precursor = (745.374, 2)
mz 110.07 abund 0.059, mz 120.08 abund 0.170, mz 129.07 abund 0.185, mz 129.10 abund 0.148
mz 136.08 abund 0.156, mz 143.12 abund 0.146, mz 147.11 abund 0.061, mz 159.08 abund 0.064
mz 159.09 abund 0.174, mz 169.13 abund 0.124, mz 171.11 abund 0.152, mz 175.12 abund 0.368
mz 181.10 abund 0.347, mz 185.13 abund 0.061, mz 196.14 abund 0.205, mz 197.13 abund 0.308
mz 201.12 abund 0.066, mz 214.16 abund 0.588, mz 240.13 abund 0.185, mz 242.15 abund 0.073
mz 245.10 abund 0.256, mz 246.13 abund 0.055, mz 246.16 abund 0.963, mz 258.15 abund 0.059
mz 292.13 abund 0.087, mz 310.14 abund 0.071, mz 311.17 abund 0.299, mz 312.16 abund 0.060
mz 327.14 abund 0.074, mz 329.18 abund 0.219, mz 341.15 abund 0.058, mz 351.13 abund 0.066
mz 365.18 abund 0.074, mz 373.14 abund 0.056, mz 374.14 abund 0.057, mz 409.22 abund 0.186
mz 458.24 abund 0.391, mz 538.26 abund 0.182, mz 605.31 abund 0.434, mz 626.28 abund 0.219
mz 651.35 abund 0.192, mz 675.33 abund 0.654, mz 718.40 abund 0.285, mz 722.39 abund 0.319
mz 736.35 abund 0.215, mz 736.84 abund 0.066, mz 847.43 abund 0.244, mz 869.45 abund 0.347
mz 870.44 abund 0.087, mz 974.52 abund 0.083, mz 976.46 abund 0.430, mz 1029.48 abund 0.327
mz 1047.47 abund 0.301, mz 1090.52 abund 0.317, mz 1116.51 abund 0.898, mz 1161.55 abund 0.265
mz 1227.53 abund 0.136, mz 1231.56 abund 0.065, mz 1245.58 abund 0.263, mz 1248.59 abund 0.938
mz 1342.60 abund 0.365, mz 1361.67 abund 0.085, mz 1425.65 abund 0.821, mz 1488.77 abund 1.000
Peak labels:
175.12	y1
246.16	y2
458.24	y4
605.31	y5
718.40	y6
847.43	y7
1090.52	y9
1161.55	y10
1248.59	y11
1361.67	y12
242.15	b2
329.18	b3
1231.56	y11-NH3
311.17	b3-H2O
312.16	b3-NH3
626.28	b6-NH3
214.16	a2
159.08	internal SA
201.12	internal IS
373.14	internal NEE
120.08	F immonium
Putative peptide: QISANEEIFPDAR, 99%
Chemical formula: C64H100N18O23; Calculated mass: 1488.7209 Da; Backbone bonds with an ion: 10 of 12; Taxon: Sordaria macrospora; Cleavage: one end was not made by the enzyme

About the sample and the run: This sample is of Sordaria macrospora origin. Mycelium grown 3 d in liquid BMM; anti-TagRFP-T immunoprecipitation on Protein G Dynabeads; SDS-PAGE, lanes cut into 4 pieces, tryptic in-gel digestion, C18 StageTips; nanoLC C18 94 min gradient, Q Exactive HF, top10 HCD DDA; MaxQuant LFQ. Sample details: material: mycelium; medium: biomalt maize medium (BMM), liquid; time: 3 days growth; extract: anti-TagRFP-T pulldown, in-gel tryptic digest. The digestion used trypsin. Instrument of acquisition: Q Exactive HF. Fragments with a clear isotope pattern were recalculated as singly charged ions.